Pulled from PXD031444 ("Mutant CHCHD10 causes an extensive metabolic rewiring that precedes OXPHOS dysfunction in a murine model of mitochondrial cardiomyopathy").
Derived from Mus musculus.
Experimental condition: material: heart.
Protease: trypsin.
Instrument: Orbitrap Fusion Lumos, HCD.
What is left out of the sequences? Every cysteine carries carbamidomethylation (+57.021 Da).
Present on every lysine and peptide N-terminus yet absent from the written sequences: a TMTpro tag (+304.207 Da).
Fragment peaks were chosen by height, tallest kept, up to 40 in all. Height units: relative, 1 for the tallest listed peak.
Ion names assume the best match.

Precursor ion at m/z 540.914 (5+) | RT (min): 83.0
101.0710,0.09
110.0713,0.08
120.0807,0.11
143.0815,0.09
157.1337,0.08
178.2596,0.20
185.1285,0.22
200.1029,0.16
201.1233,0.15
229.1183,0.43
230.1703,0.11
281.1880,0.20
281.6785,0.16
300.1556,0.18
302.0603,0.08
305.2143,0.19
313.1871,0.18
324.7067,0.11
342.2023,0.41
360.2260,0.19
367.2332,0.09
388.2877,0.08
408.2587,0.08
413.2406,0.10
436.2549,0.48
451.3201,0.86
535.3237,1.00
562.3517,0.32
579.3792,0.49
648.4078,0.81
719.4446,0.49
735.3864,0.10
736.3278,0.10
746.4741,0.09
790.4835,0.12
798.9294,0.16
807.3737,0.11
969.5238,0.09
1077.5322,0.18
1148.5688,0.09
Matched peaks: 101.07 (Imm-Q); 110.07 (Imm-H); 143.08 (internal AA); 157.13 (internal LA-CO); 185.13 (internal LA); 200.10 (internal AQ); 201.12 (internal VE-CO); 229.12 (internal VE); 281.68 (y2-NH3²⁺); 300.16 (internal DLA); 305.21 (intact tag); 313.19 (internal LAQ); 342.20 (internal LLD); 408.26 (a1); 413.24 (internal LDLA); 436.25 (b1); 451.32 (y1); 535.32 (b2); 562.35 (y2-NH3); 579.38 (y2); 648.41 (b3); 719.44 (b4); 746.47 (y4-NH3); 790.48 (b5); 798.93 (b13²⁺); 969.52 (b16²⁺)
Possible peptides:
#1 MVLAAAGGVEHQQLLDLAQK (90%)
Mods: only the fixed ones
Theoretical neutral mass: 2699.5290 Da
Intensity explained: 81%
Bonds covered: 9 of 19
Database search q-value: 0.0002
Protein match: Cytochrome b-c1 complex subunit 1, mitochondrial (Uqcrc1, Q9CZ13)
Organism: Mus musculus
Measured neutral mass: 2699.534 Da